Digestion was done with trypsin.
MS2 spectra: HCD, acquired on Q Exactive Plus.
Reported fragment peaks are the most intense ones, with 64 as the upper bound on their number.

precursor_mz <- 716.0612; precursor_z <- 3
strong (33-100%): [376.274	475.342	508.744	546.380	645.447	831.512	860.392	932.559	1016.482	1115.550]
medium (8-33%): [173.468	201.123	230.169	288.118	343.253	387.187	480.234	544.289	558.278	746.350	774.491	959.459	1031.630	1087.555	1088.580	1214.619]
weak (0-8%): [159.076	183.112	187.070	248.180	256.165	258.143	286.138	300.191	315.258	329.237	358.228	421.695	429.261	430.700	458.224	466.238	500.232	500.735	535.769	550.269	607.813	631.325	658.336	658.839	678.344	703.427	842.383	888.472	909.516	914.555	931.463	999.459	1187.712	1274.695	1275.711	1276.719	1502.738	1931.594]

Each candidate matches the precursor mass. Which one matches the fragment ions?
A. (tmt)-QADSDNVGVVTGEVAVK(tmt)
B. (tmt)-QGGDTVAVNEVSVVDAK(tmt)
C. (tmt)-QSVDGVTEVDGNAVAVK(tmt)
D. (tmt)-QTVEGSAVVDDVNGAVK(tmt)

(tmt)-QADSDNVGVVTGEVAVK(tmt) (A). Ion matches (b and y): 19 for A, 2 for B, 5 for C and 4 for D.

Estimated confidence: 99%
What each peak is: y1 376.274 | y2 475.342 | y3 546.380 | y4 645.447 | y5 774.491 | y6 831.512 | y7 932.559 | y8 1031.630 | y10 1187.712 | b1 358.228 | b2 429.261 | b3 544.289 | b4 631.325 | b5 746.350 | b6 860.392 | b7 959.459 | b8 1016.482 | b9 1115.550 | b10 1214.619 | y7-H2O 914.555 | b6-H2O 842.383 | b8-NH3 999.459 | a7 931.463 | a9 1087.555 | TG internal 159.076 | VT-H2O internal 183.112 | AD internal 187.070 | VT internal 201.123 | VGV internal 256.165 | VTG internal 258.143 | GEV internal 286.138 | TGE internal 288.118 | VVT internal 300.191 | VTGE internal 387.187 | whole tag 230.169